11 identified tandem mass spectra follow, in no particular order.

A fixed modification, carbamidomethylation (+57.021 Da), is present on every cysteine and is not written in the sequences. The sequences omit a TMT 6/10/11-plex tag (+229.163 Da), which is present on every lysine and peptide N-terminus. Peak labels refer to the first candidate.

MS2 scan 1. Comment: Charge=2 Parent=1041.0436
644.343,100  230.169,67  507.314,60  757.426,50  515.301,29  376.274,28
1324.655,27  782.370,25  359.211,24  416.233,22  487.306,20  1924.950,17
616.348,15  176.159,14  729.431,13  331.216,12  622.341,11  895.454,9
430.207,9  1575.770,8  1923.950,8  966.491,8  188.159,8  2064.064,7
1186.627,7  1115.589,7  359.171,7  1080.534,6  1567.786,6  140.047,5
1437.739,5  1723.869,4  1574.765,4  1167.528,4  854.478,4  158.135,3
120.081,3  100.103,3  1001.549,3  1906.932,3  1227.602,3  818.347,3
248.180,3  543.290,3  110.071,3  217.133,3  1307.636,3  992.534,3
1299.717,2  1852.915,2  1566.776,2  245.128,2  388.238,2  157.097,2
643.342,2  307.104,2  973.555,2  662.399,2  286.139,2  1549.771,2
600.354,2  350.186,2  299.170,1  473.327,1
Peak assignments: y1 376.274 | y2 507.314 | y3 622.341 | y4 782.370 | y5 895.454 | y6 966.491 | y7 1080.534 | y8 1227.602 | y9 1324.655 | y10 1437.739 | y11 1566.776 | b1 359.211 | b2 416.233 | b3 515.301 | b4 644.343 | b5 757.426 | b6 854.478 | b7 1001.549 | b8 1115.589 | b9 1186.627 | b10 1299.717 | b12 1574.765 | y9-NH3 1307.636 | a1 331.216 | a2 388.238 | a3 487.306 | a4 616.348 | a5 729.431 | a7 973.555 | int. GV 157.097 | int. PF-CO 217.133 | int. PF 245.128 | int. GVE 286.139 | int. NAI 299.170 | int. PFN 359.171 | int. PFNA 430.207 | int. PFNAI 543.290 | immonium F 120.081 | tag ion 230.169
Matches: {"EGVELPFNAICDMK": "99%"}
Matched intensity: 84%
Bond coverage: 13 of 13
Residues whose order the peaks leave open: none

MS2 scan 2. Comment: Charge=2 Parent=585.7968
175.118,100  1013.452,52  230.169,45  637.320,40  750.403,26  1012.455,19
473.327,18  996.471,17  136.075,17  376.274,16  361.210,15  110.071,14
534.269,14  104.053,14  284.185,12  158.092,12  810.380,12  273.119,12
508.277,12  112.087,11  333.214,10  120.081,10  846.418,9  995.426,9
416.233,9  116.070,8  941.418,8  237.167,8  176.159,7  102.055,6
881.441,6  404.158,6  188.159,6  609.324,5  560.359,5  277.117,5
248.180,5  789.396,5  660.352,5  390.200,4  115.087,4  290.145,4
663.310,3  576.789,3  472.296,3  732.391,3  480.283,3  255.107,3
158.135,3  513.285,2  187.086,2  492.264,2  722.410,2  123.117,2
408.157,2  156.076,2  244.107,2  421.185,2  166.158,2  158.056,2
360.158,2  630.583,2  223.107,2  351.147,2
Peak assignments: y1 175.118 | y2 290.145 | y3 421.185 | y4 534.269 | y5 663.310 | y6 810.380 | b1 361.210 | b2 508.277 | b3 637.320 | b4 750.403 | b5 881.441 | b6 996.471 | y1-NH3 158.092 | y2-NH3 273.119 | y3-NH3 404.158 | b4-H2O 732.391 | a1 333.214 | a2 480.283 | a3 609.324 | a4 722.410 | parent-H2O++ 576.789 | int. FE 277.117 | int. LMD 360.158 | int. FEL 390.200 | immonium E 102.055 | immonium M 104.053 | immonium R-NH3 112.087 | immonium F 120.081 | tag ion 230.169
Matches: {"MFELMDR": "99%"}
Matched intensity: 60%
Bond coverage: 6 of 6
Residues whose order the peaks leave open: none

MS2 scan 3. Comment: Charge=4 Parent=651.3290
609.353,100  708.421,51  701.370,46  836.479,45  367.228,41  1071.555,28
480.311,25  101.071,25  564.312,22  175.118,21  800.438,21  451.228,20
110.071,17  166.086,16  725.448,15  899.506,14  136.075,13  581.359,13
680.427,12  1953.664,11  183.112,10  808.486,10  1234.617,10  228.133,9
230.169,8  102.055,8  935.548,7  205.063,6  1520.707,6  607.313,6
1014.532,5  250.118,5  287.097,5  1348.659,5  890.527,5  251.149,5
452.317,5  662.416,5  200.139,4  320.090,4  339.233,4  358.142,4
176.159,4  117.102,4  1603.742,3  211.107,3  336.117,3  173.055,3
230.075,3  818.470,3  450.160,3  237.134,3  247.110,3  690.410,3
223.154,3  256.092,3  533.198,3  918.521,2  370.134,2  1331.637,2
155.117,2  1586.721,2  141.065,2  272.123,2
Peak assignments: y1 175.118 | y3 451.228 | y4 564.312 | y5 701.370 | y6 800.438 | y7 899.506 | y8 1014.532 | y9 1071.555 | y10 1234.617 | y11 1348.659 | y13 1520.707 | b1 367.228 | b2 480.311 | b3 609.353 | b4 708.421 | b5 836.479 | b6 935.548 | y11-NH3 1331.637 | y14-CH4SO 1603.742 | b4-H2O 690.410 | b5-H2O 818.470 | b6-NH3 918.521 | a1 339.233 | a2 452.317 | a3 581.359 | a4 680.427 | a5 808.486 | int. GD 173.055 | int. VQ-CO 200.139 | int. M[+15.9949]G 205.063 | int. HL-CO 223.154 | int. VQ 228.133 | int. DN 230.075 | int. VH 237.134 | int. VM[+15.9949] 247.110 | int. HL 251.149 | int. GDV 272.123 | int. GDN 287.097 | int. M[+15.9949]GD 320.090 | int. YGD 336.117 | int. GDNY 450.160 | immonium Q 101.071 | immonium E 102.055 | immonium H 110.071 | immonium Y 136.075 | tag ion 230.169
Matches: {"HIEVQVM[+15.9949]GDNYGDVVHLFER": "99%"}
Matched intensity: 87%
Bond coverage: 17 of 19
Residues whose order the peaks leave open: G8-D9, F18-E19

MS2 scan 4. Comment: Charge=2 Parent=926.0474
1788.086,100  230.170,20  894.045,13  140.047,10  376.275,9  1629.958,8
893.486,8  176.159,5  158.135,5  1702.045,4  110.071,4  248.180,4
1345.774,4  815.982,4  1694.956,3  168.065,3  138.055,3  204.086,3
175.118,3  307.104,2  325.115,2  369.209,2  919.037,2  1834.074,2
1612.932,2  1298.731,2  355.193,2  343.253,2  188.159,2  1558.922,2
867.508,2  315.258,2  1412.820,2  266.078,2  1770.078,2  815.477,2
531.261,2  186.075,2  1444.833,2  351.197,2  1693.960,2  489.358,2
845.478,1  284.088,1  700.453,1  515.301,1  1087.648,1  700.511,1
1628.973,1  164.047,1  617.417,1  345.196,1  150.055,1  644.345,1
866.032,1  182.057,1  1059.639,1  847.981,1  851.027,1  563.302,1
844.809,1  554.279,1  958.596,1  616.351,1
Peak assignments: y1 376.275 | y2 489.358 | y3 617.417 | y5 893.486 | b1 343.253 | b2 700.511 | b4 958.596 | y4-CH4SO 700.453 | y8-CH4SO 1444.833 | b7-CH4SO 1298.731 | a1 315.258 | parent-CH4SO++ 894.045 | tag ion 230.170
Matches: {"IKEEEM[+15.9949]QIK": "90%"}
Matched intensity: 22%
Bond coverage: 6 of 8
Residues whose order the peaks leave open: E5-M6

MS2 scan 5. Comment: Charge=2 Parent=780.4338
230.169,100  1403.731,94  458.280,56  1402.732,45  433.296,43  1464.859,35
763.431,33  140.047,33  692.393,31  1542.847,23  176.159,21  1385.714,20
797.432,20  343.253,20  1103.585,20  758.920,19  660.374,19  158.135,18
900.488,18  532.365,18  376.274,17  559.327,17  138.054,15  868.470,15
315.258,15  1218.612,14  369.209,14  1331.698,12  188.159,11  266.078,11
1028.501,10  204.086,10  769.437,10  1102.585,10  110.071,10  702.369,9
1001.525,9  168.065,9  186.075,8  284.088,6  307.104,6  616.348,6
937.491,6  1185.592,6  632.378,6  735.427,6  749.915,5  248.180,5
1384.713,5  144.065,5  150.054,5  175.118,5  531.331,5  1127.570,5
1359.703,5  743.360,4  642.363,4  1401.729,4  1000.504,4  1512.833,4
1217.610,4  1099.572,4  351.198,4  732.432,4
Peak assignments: y1 376.274 | y2 433.296 | y3 532.365 | y4 692.393 | y5 763.431 | y6 900.488 | y8 1102.585 | y9 1217.610 | b1 343.253 | b2 458.280 | b3 559.327 | b4 660.374 | b5 797.432 | b6 868.470 | b7 1028.501 | b8 1127.570 | b4-H2O 642.363 | a1 315.258 | a3 531.331 | a4 632.378 | a5 769.437 | a7 1000.504 | a8 1099.572 | immonium H 110.071 | tag ion 230.169
Matches: {"LDTTHACVGK": "99%"}
Matched intensity: 48%
Bond coverage: 9 of 9
Residues whose order the peaks leave open: none

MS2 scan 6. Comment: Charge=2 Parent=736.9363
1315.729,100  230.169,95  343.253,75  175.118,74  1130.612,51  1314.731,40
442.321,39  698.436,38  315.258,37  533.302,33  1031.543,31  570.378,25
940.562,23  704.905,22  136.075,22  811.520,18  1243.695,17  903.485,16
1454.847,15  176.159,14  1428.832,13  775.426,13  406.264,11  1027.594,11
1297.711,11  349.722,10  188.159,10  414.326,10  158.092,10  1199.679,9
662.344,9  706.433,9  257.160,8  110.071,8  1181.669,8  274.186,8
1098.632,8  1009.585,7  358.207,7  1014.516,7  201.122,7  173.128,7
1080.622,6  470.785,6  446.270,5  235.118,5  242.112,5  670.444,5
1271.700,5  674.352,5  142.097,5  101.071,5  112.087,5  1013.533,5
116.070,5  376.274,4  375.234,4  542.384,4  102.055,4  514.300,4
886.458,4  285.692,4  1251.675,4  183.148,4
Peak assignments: y1 175.118 | y2 274.186 | y3 375.234 | y4 446.270 | y5 533.302 | y6 662.344 | y7 775.426 | y8 903.485 | y9 1031.543 | y10 1130.612 | b1 343.253 | b2 442.321 | b3 570.378 | b4 698.436 | b5 811.520 | b6 940.562 | b7 1027.594 | b8 1098.632 | b9 1199.679 | y1-NH3 158.092 | y2-NH3 257.160 | y3-NH3 358.207 | y8-NH3 886.458 | y9-H2O 1013.533 | y9-NH3 1014.516 | b7-H2O 1009.585 | b8-H2O 1080.622 | b9-H2O 1181.669 | a1 315.258 | a2 414.326 | a3 542.384 | a4 670.444 | int. TV-CO 173.128 | int. TV 201.122 | immonium Q 101.071 | immonium E 102.055 | immonium R-NH3 112.087 | tag ion 230.169
Matches: {"LVQQLESATVR": "99%"}
Matched intensity: 67%
Bond coverage: 10 of 10
Residues whose order the peaks leave open: none

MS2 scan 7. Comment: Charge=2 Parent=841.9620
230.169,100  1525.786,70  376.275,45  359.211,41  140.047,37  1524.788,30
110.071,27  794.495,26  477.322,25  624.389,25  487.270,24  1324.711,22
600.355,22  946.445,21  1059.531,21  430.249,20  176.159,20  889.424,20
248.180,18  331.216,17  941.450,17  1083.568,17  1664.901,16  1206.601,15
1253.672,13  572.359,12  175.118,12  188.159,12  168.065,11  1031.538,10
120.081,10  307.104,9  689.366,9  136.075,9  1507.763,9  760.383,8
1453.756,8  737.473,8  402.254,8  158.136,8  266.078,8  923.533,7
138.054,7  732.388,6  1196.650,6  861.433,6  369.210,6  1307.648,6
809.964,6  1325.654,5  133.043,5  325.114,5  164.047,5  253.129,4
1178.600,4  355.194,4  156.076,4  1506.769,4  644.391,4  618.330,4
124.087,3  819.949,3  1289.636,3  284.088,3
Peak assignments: y1 376.275 | y2 477.322 | y3 624.389 | y4 737.473 | y5 794.495 | y6 923.533 | y7 1083.568 | y8 1196.650 | y9 1253.672 | y10 1324.711 | b1 359.211 | b2 430.249 | b3 487.270 | b4 600.355 | b5 760.383 | b6 889.424 | b7 946.445 | b8 1059.531 | b9 1206.601 | b10 1307.648 | y9-H2O++ 618.330 | b10-H2O 1289.636 | a1 331.216 | a2 402.254 | a4 572.359 | a5 732.388 | a6 861.433 | a8 1031.538 | a9 1178.600 | immonium F 120.081 | immonium C(cam) 133.043 | tag ion 230.169
Matches: {"EAGLCEGLFTK": "99%"}
Matched intensity: 60%
Bond coverage: 10 of 10
Residues whose order the peaks leave open: none

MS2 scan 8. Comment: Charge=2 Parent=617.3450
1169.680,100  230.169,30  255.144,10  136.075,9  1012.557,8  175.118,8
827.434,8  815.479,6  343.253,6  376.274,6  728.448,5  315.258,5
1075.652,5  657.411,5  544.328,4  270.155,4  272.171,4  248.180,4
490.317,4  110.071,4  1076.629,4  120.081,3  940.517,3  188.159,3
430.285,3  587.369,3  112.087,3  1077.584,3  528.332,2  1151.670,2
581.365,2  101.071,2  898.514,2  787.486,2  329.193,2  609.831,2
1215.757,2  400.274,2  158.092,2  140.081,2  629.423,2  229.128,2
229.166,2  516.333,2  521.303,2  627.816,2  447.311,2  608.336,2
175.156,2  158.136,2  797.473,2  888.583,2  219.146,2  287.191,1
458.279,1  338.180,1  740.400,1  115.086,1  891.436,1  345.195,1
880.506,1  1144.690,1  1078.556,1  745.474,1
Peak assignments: y1 175.118 | y2 272.171 | y8 891.436 | b1 343.253 | b2 430.285 | b3 544.328 | b4 657.411 | b5 728.448 | b6 815.479 | y1-NH3 158.092 | y2-NH3 255.144 | y7-CH4SO 740.400 | y8-CH4SO 827.434 | b6-H2O 797.473 | b7-CH4SO 898.514 | a1 315.258 | a3 516.333 | a6 787.486 | parent-H2O++ 608.336 | immonium R-NH3 112.087 | tag ion 230.169
Matches: {"ISNLASM[+15.9949]PR": "99%"}
Matched intensity: 34%
Bond coverage: 8 of 8
Residues whose order the peaks leave open: none

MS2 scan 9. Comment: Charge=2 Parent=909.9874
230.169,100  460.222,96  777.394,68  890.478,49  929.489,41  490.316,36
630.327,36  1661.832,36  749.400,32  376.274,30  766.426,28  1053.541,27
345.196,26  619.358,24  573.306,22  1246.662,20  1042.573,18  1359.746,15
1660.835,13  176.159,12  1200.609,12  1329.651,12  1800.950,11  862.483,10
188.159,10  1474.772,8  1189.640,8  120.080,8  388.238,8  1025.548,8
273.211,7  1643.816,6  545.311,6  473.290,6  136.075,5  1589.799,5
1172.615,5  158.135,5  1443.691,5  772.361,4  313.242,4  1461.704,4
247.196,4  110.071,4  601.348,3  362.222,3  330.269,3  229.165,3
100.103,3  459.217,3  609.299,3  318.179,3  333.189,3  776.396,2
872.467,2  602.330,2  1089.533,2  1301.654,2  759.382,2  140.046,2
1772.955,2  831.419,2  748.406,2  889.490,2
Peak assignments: y1 376.274 | y2 490.316 | y3 619.358 | y4 766.426 | y5 929.489 | y6 1042.573 | y7 1189.640 | y8 1246.662 | y9 1359.746 | y10 1474.772 | b1 345.196 | b2 460.222 | b3 573.306 | b4 630.327 | b5 777.394 | b6 890.478 | b7 1053.541 | b8 1200.609 | b9 1329.651 | b10 1443.691 | y2-NH3 473.290 | y3-H2O 601.348 | y3-NH3 602.330 | y4-NH3 749.400 | y6-NH3 1025.548 | y7-NH3 1172.615 | b5-H2O 759.382 | b6-H2O 872.467 | a3 545.311 | a6 862.483 | a9 1301.654 | int. LGF 318.179 | immonium F 120.080 | immonium Y 136.075 | tag ion 230.169
Matches: {"DDLGFIYFENK": "99%"}
Matched intensity: 82%
Bond coverage: 10 of 10
Residues whose order the peaks leave open: none

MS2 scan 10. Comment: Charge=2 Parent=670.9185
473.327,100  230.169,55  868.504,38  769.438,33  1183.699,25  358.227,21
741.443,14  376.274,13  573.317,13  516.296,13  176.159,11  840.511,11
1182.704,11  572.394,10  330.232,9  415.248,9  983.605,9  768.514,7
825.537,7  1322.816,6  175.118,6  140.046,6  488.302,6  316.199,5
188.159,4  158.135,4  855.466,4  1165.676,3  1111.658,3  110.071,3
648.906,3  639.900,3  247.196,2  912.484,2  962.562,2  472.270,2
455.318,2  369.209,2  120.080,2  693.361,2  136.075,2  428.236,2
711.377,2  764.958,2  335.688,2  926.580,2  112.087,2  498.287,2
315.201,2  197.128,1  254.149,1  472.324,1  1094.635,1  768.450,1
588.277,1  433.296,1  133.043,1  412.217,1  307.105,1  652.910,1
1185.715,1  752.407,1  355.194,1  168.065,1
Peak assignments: y1 376.274 | y2 473.327 | y3 572.394 | y5 768.514 | y6 825.537 | y7 926.580 | y8 983.605 | b1 358.227 | b2 415.248 | b3 516.296 | b4 573.317 | b6 769.438 | b7 868.504 | y2-H2O 455.318 | b3-H2O 498.287 | b6-NH3 752.407 | a1 330.232 | a3 488.302 | a6 741.443 | a7 840.511 | int. PV 197.128 | int. GPV 254.149 | int. TGPV 355.194 | tag ion 230.169
Matches: {"QGTGPVVPK": "99%"}
Matched intensity: 73%
Bond coverage: 7 of 8
Residues whose order the peaks leave open: P5-V6

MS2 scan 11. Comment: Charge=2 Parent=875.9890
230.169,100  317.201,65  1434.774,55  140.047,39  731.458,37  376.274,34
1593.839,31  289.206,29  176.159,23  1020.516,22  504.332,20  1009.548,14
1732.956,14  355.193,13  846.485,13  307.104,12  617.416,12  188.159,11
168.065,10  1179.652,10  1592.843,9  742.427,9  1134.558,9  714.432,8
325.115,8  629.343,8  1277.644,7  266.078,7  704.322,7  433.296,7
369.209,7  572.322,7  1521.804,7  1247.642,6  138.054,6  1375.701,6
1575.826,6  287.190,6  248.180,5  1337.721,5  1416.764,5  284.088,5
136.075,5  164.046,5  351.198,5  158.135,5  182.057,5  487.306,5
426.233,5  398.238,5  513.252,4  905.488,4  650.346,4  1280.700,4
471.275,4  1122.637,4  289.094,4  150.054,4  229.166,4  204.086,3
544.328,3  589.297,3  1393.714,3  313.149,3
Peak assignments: y1 376.274 | y2 504.332 | y3 617.416 | y4 731.458 | y5 846.485 | y6 1009.548 | y7 1122.637 | y8 1179.652 | y9 1280.700 | y10 1337.721 | y11 1434.774 | b1 317.201 | b3 471.275 | b4 572.322 | b5 629.343 | b6 742.427 | b7 905.488 | b8 1020.516 | b9 1134.558 | b10 1247.642 | b11 1375.701 | y2-NH3 487.306 | y4-NH3 714.432 | y11-H2O 1416.764 | a1 289.206 | a4 544.328 | int. PGTG 313.149 | int. PGTGL 426.233 | int. PGTGLY 589.297 | immonium Y 136.075 | tag ion 230.169
Matches: {"SPGTGLYDNLQK": "99%"}
Matched intensity: 64%
Bond coverage: 11 of 11
Residues whose order the peaks leave open: none

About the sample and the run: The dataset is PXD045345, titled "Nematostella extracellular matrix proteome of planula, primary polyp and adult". The specimen is from Nematostella vectensis. Proteolytic enzyme: trypsin. The mass spectrometer used for acquisition was Q Exactive.